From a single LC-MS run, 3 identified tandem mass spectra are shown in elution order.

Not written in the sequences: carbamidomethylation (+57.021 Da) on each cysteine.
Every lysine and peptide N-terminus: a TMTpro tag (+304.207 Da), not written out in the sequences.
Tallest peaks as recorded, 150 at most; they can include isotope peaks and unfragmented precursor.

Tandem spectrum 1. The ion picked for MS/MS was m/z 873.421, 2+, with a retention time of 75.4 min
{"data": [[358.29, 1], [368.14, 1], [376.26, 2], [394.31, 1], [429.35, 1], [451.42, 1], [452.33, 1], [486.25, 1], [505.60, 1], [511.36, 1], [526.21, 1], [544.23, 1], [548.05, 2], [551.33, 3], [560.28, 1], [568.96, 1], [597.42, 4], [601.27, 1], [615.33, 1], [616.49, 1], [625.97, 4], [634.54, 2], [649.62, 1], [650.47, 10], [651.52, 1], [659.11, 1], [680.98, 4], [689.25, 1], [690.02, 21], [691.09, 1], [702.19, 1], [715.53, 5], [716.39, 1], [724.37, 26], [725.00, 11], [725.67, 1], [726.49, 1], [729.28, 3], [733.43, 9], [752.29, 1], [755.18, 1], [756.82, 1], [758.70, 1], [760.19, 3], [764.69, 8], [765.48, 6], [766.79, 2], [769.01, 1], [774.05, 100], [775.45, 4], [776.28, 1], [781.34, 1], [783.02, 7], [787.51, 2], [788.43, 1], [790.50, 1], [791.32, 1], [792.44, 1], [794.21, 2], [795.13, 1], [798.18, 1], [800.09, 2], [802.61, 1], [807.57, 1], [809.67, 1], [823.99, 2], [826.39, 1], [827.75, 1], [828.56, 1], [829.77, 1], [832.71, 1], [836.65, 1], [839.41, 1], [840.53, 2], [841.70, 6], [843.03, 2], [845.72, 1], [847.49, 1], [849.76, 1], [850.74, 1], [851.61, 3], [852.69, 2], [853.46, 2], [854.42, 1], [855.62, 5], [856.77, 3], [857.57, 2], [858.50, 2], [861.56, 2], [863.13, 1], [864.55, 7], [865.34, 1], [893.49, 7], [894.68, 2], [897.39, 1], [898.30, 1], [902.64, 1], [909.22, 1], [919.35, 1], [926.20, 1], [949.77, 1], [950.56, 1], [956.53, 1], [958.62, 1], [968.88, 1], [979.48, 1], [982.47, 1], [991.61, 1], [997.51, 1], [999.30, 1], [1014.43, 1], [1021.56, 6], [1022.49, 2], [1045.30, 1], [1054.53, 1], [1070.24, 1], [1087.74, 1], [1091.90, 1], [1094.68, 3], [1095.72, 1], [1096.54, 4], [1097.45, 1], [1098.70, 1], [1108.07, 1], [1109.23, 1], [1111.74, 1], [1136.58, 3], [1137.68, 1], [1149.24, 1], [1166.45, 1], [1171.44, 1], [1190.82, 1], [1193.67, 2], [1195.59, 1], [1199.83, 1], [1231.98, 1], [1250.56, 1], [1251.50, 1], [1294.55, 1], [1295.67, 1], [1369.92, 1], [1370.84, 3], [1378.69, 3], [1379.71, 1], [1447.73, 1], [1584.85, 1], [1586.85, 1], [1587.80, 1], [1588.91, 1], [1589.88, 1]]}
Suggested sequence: M(ox)VVNEGADGGQSVY (90%)
Molecular formula: C67[13C]7H117N17[15N]2O27S
Share of listed intensity explained: 17%
Source protein: Adenosine 5'-monophosphoramidase HINT1 (Hint1, P62959)
Measured neutral mass: 1744.827 Da
Assigned peaks:
725.00  y7
1096.54  y11
551.33  b2
650.47  b3
764.69  b4
893.49  b5
1021.56  b7
1136.58  b8
1378.69  b11
864.55  precursor-H2O++
651.52  b3 isotope
894.68  b5 isotope
1022.49  b7 isotope
1097.45  y11 isotope
1137.68  b8 isotope
1379.71  b11 isotope

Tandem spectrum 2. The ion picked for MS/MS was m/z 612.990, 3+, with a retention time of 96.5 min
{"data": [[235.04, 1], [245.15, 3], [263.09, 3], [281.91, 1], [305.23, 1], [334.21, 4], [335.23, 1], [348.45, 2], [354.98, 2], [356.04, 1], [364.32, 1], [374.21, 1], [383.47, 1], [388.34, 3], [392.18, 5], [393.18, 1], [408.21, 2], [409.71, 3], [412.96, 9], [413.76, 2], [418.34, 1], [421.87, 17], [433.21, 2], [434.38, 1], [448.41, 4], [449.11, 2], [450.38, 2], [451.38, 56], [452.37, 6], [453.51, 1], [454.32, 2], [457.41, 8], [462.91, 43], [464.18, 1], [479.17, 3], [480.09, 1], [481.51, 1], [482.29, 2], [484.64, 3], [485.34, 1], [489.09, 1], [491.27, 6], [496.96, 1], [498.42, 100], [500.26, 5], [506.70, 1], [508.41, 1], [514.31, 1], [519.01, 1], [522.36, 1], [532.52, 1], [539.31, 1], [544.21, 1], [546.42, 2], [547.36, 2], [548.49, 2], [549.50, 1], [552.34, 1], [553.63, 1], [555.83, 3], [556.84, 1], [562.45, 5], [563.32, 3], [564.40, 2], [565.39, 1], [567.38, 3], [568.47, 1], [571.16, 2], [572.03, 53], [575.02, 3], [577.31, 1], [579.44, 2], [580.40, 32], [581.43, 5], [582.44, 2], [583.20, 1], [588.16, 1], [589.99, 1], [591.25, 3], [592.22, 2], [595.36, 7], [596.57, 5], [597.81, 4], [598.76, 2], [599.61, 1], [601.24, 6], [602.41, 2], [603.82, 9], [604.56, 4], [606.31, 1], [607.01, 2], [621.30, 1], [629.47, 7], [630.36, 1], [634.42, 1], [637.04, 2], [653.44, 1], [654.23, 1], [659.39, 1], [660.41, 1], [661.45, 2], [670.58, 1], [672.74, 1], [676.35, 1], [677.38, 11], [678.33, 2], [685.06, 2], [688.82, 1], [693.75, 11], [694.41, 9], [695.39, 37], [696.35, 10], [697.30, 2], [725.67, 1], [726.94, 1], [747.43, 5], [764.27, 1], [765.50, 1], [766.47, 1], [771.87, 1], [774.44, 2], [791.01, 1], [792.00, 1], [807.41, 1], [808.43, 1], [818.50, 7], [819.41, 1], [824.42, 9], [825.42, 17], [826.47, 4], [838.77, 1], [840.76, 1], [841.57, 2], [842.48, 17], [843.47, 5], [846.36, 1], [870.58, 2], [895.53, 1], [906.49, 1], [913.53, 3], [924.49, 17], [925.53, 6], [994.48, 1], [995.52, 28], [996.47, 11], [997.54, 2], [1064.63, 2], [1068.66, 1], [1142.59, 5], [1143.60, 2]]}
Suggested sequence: N(deam)FEEVAFDEK (98%)
Molecular formula: C71[13C]14H127N13[15N]4O27
Share of listed intensity explained: 67%
Source protein: Protein disulfide-isomerase (P4hb, P04785)
Measured neutral mass: 1835.948 Da
Assigned peaks:
451.38  y1
580.40  y2
695.39  y3
842.48  y4
421.87  y4++
913.53  y5
457.41  y5++
567.38  b2
825.42  b4
924.49  b5
462.91  b5++
995.52  b6
498.42  b6++
1142.59  b7
572.03  b7++
629.47  b8++
693.75  b9++
677.38  y3-H2O
824.42  y4-H2O
392.18  a1
452.37  y1 isotope
568.47  b2 isotope
581.43  y2 isotope
826.47  b4 isotope
843.47  y4 isotope
925.53  b5 isotope
996.47  b6 isotope
1143.60  b7 isotope

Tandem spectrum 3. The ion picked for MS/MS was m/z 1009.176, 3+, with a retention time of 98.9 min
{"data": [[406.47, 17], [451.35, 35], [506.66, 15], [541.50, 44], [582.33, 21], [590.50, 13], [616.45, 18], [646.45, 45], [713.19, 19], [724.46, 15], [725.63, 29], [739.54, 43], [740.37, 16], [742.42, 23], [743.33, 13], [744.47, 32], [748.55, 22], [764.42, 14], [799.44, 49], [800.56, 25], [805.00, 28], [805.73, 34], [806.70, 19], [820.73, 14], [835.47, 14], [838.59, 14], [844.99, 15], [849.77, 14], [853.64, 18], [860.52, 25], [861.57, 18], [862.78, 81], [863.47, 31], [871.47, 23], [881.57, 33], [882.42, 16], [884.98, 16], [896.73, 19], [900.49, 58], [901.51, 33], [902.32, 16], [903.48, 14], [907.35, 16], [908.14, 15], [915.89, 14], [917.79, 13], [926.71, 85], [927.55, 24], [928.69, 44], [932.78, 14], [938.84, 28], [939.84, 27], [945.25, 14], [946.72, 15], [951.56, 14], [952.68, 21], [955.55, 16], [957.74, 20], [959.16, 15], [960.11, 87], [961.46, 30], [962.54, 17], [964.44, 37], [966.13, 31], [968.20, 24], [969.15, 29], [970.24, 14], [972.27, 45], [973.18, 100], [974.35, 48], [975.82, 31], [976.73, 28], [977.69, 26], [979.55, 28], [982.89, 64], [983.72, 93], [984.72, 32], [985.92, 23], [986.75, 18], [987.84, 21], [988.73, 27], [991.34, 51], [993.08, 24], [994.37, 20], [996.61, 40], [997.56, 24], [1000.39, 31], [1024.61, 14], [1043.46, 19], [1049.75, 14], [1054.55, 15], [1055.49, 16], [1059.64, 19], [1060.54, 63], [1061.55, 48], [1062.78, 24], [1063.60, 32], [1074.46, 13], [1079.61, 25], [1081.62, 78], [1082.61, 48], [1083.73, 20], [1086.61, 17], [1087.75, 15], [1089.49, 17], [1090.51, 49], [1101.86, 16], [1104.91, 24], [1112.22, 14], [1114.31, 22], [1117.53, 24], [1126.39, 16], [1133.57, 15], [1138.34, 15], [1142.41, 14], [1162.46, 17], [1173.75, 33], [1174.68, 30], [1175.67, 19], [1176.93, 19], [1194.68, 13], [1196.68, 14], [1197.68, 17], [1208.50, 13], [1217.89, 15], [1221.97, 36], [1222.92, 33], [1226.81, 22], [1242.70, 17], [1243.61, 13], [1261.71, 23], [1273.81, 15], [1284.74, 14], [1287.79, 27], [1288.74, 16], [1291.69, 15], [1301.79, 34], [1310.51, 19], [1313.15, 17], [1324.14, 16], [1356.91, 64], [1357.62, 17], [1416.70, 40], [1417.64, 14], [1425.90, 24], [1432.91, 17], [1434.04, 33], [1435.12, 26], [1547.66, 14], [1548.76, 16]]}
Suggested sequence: TPLQHEAPLWMDQLCTGCMK via the M+1 peak (99%)
Molecular formula: C119[13C]14H212N30[15N]4O37S4
Share of listed intensity explained: 32%
Measured neutral mass: 3024.506 Da (M+1 peak)
Assigned peaks:
451.35  y1
582.33  y2
742.42  y3
799.44  y4
900.49  y5
1060.54  y6
1173.75  y7
1301.79  y8
1416.70  y9
1547.66  y10
1261.71  y18++
616.45  b3
744.47  b4
881.57  b5
1081.62  b7
541.50  b7++
1291.69  b9
646.45  b9++
739.54  b10++
805.00  b11++
862.78  b12++
926.71  b13++
982.89  b14++
1221.97  b18++
1287.79  b19++
1043.46  y6-NH3
743.33  y3 isotope
800.56  y4 isotope
882.42  b5 isotope
901.51  y5 isotope
1061.55  y6 isotope
1082.61  b7 isotope
1174.68  y7 isotope
1417.64  y9 isotope
1548.76  y10 isotope

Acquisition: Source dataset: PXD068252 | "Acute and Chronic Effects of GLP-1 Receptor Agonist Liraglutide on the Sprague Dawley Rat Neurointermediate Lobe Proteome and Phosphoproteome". Biological source: Rattus norvegicus. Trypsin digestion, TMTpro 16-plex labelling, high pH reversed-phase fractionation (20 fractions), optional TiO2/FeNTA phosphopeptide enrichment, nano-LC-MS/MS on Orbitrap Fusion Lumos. Experimental condition: material: neurointermediate lobe of pituitary; strain: Sprague Dawley; fraction: 12. Protease: trypsin. Peptides were fragmented with CID and the spectra were recorded on Orbitrap Fusion Lumos. Fragment masses are of low resolution, good to about 0.5 m/z.